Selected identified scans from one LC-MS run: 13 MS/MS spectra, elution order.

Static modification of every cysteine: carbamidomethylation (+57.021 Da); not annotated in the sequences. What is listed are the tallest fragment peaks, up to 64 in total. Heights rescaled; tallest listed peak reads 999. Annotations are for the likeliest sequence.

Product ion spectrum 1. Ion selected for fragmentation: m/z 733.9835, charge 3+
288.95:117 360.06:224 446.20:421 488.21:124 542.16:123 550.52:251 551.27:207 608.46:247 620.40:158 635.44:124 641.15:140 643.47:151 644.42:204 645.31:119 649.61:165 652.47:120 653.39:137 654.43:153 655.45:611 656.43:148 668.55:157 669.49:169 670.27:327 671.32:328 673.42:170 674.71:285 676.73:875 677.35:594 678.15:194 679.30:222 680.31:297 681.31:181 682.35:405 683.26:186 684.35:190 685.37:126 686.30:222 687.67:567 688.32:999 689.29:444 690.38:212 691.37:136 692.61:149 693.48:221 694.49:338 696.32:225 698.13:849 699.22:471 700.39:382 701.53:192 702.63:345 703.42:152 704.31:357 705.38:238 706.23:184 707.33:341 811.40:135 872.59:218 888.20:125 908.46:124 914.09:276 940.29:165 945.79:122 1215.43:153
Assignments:
y5	696.32
y6	811.40
y7	940.29
y9	1215.43
y9(2+)	608.46
y14(2+)	872.59
y15(2+)	945.79
y16(3+)	676.73
b12-18(2+)	686.30
y11(2+) or y5-17	679.30
Candidate: TAHM[+15.9949]CLLAADCEDEEYKK
Conf.: strong, 90%
Modified residues: oxidation on M4

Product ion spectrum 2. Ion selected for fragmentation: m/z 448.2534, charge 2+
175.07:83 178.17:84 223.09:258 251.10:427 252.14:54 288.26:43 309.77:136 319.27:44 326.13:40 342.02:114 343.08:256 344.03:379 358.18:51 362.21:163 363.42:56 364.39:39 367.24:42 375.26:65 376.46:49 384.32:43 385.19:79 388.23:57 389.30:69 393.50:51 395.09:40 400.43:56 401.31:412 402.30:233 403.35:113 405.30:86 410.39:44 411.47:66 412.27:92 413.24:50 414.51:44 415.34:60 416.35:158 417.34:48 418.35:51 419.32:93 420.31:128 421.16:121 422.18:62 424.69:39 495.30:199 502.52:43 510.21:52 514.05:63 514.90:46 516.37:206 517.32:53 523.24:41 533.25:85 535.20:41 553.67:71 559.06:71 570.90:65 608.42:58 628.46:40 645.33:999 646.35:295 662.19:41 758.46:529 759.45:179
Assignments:
y1	175.07
y2	288.26
y3	401.31
y4	516.37
y5	645.33
y6	758.46
b2	251.10
b4	495.30
b5	608.42
y3-17	384.32
b3-18	362.21
a2	223.09
y4 M+1	517.32
y5 M+1	646.35
y6 M+1	759.45
Candidate: HLEDILR
Conf.: very strong, 99%
Modified residues: none

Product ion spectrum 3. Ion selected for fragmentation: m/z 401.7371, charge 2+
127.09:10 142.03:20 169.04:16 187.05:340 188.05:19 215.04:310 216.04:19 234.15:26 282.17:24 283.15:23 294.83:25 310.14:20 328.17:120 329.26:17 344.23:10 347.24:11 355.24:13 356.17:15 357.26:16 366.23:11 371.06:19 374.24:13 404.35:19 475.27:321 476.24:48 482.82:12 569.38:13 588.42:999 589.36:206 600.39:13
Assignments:
y2	234.15
y5	475.27
y6	588.42
y6(2+)	294.83
b2	215.04
b3	328.17
b3-18	310.14
a2	187.05
y5 M+1	476.24
y6 M+1	589.36
Candidate: DVIAGISK
Conf.: very strong, 99%
Modified residues: none

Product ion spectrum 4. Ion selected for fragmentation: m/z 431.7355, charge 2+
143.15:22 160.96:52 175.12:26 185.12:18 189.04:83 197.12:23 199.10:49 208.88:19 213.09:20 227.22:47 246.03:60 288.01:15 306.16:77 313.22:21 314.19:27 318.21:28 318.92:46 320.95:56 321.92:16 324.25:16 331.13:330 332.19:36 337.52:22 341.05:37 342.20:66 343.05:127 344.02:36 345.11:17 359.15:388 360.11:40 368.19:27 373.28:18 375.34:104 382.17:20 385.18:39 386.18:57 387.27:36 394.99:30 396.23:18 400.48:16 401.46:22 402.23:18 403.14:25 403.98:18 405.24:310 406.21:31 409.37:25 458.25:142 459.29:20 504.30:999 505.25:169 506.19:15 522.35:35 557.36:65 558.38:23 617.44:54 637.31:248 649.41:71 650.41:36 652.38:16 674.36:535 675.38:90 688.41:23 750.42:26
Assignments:
y1	175.12
y2	306.16
y3	405.24
y4	504.30
y5	617.44
y6	674.36
b2	189.04
b3	246.03
b4	359.15
b5	458.25
b6	557.36
b7	688.41
b4 M+1	360.11
y3 M+1	406.21
b5 M+1	459.29
y4 M+1	505.25
b6 M+1	558.38
y6 M+1	675.38
Candidate: GMGIVVMR
Conf.: very strong, 99%
Modified residues: none

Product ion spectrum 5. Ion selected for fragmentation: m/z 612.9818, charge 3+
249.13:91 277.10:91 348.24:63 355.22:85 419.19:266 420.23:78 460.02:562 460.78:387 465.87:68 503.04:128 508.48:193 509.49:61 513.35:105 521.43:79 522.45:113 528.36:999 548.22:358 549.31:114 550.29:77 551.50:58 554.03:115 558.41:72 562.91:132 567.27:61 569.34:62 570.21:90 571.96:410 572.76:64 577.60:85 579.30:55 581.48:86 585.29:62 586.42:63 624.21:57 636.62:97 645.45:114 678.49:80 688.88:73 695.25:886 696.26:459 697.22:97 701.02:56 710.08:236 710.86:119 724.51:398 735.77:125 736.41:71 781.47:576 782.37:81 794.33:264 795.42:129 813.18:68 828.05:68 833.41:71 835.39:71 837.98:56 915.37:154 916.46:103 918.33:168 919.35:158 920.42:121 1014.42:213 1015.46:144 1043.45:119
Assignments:
y3	419.19
y4	548.22
y5	695.25
y5(2+)	348.24
y6	794.33
y8(2+)	503.04
b9	833.41
b10(2+)	465.87
b12(2+)	571.96
b13(2+)	645.45
b14(2+)	710.08
b6-17	585.29
b11-18(2+)	513.35
b12-18(2+)	562.91
b11(2+) or y9-18(2+)	522.45
b11 or y9-18	1043.45
y3 M+1	420.23
y4 M+1	549.31
y5 M+1	696.26
y6 M+1	795.42
Candidate: KPGFATSSGPIVFEPM[+15.9949]R
Conf.: strong, 90%
Modified residues: oxidation on M16

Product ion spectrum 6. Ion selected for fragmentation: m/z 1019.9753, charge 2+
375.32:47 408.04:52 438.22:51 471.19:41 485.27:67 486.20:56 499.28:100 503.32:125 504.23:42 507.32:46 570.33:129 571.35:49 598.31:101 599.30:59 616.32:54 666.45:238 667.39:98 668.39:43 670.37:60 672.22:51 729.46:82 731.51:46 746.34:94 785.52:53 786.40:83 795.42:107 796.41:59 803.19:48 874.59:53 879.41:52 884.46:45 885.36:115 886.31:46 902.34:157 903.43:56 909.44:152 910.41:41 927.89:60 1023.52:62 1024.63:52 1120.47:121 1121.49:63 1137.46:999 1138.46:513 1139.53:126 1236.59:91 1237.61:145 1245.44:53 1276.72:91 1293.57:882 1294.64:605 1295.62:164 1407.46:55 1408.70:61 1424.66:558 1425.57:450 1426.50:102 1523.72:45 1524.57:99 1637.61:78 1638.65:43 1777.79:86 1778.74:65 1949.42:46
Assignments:
y3	375.32
y4	503.32
y5	666.45
y6	795.42
y7	909.44
y8	1023.52
y9	1137.46
y10	1236.59
y11	1293.57
y12	1424.66
y13	1523.72
y16(2+)	927.89
b7	746.34
b9	902.34
b16	1777.79
y4-18	485.27
y9-17	1120.47
b5-17	499.28
b6-17	598.31
b8-17	786.40
b9-18	884.46
b9-17	885.36
y4 M+1	504.23
y5 M+1	667.39
y6 M+1	796.41
b9-17 M+1	886.31
b9 M+1	903.43
y7 M+1	910.41
y9-17 M+1	1121.49
y9 M+1	1138.46
y11 M+1	1294.64
y12 M+1	1425.57
b16 M+1	1778.74
Candidate: LAGCNVMGVNNNEYQISR
Conf.: very strong, 99%
Modified residues: only the fixed ones

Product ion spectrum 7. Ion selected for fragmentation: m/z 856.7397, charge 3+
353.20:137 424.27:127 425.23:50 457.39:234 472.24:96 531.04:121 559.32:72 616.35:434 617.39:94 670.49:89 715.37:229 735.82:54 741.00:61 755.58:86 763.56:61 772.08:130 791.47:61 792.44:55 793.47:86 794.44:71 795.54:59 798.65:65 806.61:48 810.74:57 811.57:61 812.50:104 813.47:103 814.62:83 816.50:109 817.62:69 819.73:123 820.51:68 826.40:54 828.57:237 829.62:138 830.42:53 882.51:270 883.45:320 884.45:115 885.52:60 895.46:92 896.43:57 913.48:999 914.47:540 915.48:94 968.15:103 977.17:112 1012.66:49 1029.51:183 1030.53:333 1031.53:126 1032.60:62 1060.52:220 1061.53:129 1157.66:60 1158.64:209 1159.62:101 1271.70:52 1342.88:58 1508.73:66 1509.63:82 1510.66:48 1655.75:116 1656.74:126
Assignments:
y4	472.24
y5	559.32
y6	616.35
y7	715.37
y8	816.50
y9	913.48
y9(2+)	457.39
y10	1060.52
y10(2+)	531.04
b6	670.49
b8	885.52
b13	1508.73
b14	1655.75
b14(2+)	828.57
b17(2+)	977.17
y9-18	895.46
b3-18	353.20
b4-18	424.27
b10-17	1157.66
b17-18(2+)	968.15
y6 M+1	617.39
y8 M+1	817.62
y9 M+1	914.47
y10 M+1	1061.53
b14 M+1	1656.74
Candidate: LKEAIDSQECNGYFPTVGSPEAR
Conf.: strong, 90%
Modified residues: only the fixed ones

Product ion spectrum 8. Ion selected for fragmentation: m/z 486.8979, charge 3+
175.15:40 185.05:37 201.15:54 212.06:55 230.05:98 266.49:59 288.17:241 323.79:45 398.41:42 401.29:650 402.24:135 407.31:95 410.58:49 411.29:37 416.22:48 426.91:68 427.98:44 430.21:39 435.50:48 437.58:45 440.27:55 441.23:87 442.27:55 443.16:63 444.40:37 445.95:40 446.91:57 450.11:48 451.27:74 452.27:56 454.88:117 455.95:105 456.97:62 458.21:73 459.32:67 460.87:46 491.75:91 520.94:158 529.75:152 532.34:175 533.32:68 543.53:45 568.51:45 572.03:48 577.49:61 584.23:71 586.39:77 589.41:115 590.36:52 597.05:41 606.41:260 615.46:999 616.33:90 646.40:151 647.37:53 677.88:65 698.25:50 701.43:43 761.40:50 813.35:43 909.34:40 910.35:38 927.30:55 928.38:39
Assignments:
y1	175.15
y2	288.17
y3	401.29
y4	532.34
y5	589.41
y6	646.40
y6(2+)	323.79
y7	761.40
y8(2+)	454.88
y11(2+)	615.46
b2	230.05
b6	698.25
b7	813.35
b7(2+)	407.31
b9	927.30
b10(2+)	529.75
b11(2+)	586.39
y11-18(2+)	606.41
b2-18	212.06
b9-18	909.34
b10-18(2+)	520.94
y3 M+1	402.24
y4 M+1	533.32
y5 M+1	590.36
y6 M+1	647.37
b9 M+1	928.38
Candidate: DNPHSFDGGMLLR
Conf.: very strong, 99%
Modified residues: none

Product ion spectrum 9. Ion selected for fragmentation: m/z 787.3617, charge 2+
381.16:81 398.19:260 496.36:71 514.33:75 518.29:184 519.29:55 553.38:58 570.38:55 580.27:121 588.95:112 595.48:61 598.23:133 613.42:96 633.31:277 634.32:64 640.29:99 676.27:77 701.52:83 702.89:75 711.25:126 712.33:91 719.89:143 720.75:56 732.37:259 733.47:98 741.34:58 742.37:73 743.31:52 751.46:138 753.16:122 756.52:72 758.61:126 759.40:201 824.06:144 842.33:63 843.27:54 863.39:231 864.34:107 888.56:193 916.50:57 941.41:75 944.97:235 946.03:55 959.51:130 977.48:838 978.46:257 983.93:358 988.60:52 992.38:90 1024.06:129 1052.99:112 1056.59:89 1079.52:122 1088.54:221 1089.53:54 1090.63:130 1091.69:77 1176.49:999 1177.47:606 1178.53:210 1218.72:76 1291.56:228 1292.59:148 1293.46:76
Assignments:
y4	518.29
y5	633.31
y6	732.37
y7	863.39
y8	992.38
y9	1079.52
y10	1176.49
y10(2+)	588.95
y11	1291.56
b4	398.19
b7	711.25
b8	842.33
b9	941.41
b4-17	381.16
y4 M+1	519.29
y5 M+1	634.32
y6 M+1	733.47
y7 M+1	864.34
y10 M+1	1177.47
y11 M+1	1292.59
Candidate: GPQDPSEMVDTLER
Conf.: very strong, 99%
Modified residues: none

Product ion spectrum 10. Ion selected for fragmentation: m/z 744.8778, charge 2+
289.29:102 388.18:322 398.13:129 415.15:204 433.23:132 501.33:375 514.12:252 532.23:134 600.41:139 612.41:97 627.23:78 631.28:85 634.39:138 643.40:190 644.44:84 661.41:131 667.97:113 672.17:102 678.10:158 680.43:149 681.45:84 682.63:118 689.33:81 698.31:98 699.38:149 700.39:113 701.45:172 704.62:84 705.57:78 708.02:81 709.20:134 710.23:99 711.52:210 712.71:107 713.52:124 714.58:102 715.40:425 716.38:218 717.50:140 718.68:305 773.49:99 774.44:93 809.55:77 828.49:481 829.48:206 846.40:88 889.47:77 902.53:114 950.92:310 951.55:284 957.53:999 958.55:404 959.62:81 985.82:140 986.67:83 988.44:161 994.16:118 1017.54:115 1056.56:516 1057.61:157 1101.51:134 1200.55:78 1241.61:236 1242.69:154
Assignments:
y2	289.29
y3	388.18
y4	501.33
y5	600.41
y6	715.40
y7	828.49
y8	957.53
y9	1056.56
y12	1241.61
y13(2+)	701.45
b5	433.23
b6	532.23
b9	889.47
b10	988.44
b11	1101.51
b12	1200.55
b5-18	415.15
b6-18	514.12
y6 M+1	716.38
y7 M+1	829.48
y8 M+1	958.55
y9 M+1	1057.61
y12 M+1	1242.69
Candidate: SCGGAVELDVLVNR
Conf.: very strong, 99%
Modified residues: only the fixed ones

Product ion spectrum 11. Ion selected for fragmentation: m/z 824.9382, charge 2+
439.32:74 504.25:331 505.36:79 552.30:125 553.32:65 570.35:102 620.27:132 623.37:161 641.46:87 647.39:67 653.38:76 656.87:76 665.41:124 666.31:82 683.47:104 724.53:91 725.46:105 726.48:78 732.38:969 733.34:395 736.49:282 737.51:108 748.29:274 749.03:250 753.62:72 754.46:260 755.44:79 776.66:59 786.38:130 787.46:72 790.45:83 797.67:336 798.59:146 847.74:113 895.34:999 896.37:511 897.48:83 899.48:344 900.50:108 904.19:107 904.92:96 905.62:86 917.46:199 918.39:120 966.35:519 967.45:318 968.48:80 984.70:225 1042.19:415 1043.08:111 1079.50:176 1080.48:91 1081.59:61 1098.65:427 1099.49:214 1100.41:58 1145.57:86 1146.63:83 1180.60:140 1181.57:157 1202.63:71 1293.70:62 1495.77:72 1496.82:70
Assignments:
y4	504.25
y6	732.38
y7	895.34
y8	966.35
y9	1079.50
y10	1180.60
y11	1293.70
y11(2+)	647.39
b5	570.35
b6	683.47
b7	754.46
b8	917.46
b10	1145.57
y7-18(2+)	439.32
b5-18	552.30
b6-18	665.41
b7-18	736.49
b8-18	899.48
y4 M+1	505.36
y6 M+1	733.34
b7-18 M+1	737.51
b7 M+1	755.44
y7 M+1	896.37
b8-18 M+1	900.50
b8 M+1	918.39
y8 M+1	967.45
y9 M+1	1080.48
Candidate: ELLLTLAYPMPMEK
Conf.: very strong, 99%
Modified residues: none

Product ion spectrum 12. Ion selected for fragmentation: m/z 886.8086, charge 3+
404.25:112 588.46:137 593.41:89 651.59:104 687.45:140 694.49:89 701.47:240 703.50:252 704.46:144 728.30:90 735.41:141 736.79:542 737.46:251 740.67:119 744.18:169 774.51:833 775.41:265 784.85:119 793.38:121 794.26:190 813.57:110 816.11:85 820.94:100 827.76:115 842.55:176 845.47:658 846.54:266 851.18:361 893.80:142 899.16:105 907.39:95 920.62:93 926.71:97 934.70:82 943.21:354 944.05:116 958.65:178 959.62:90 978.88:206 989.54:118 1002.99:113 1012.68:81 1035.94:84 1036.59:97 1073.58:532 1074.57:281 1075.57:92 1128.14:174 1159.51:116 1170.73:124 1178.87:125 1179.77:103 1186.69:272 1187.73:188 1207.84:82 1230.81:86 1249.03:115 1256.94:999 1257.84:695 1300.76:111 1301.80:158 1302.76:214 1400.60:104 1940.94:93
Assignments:
y4	404.25
y6	588.46
y7	703.50
y8	774.51
y9	845.47
y10	958.65
y11	1073.58
y12	1186.69
y20	1940.94
y25(2+)	1230.81
y25(3+)	820.94
b10	989.54
b12	1159.51
b14(2+)	701.47
b15(2+)	736.79
b16(2+)	793.38
b17(2+)	851.18
b18(2+)	907.39
b19(2+)	943.21
b20(2+)	978.88
b21(2+)	1035.94
b23(2+)	1128.14
b24(2+)	1178.87
b26(2+)	1256.94
a6	593.41
y7 M+1	704.46
y9 M+1	846.54
y10 M+1	959.62
y11 M+1	1074.57
y12 M+1	1187.73
Candidate: VVDVAHPGDVGLNQAIDLAADALTGVK
Conf.: very strong, 99%
Modified residues: none

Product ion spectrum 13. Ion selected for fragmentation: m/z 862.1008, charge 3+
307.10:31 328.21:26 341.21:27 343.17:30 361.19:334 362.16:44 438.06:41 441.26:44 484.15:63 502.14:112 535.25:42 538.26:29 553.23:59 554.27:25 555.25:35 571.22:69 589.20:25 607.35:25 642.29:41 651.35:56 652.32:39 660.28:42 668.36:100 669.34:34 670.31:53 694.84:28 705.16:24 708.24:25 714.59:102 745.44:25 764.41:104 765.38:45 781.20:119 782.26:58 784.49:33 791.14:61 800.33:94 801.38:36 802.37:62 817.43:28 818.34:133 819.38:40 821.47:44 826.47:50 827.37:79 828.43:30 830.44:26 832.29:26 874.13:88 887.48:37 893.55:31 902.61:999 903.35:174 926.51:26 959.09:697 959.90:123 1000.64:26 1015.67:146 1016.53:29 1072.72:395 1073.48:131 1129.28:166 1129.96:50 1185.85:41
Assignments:
y9	926.51
y13(2+)	694.84
y14(2+)	745.44
y15(2+)	781.20
y17(2+)	874.13
y18(2+)	902.61
y19(2+)	959.09
y20(2+)	1015.67
y21(2+)	1072.72
y22(2+)	1129.28
y23(2+)	1185.85
b3	328.21
b4	441.26
b5	555.25
b6	668.36
b5-17	538.26
b6-17	651.35
b7-17	764.41
b6 M+1	669.34
Candidate: DVLLNLIGADATDAFEAVQHSDAAK
Conf.: strong, 90%
Modified residues: none

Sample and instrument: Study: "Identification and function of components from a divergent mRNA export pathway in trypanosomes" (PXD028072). The sample was obtained from Trypanosoma cruzi Dm28c. Affinity-purified proteins were run into 4–12% NuPAGE gel, silver-stained, excised and digested in-gel with trypsin; peptides were analysed by nano LC-MS/MS on C18 with an Orbitrap (data-dependent CID). Conditions of this sample: strain: Dm28c; treatment: pull-down bait TcSub2. The sample was digested using trypsin. Mass spectrometer used: LTQ Orbitrap XL ETD. Fragment tolerance: 0.5 m/z.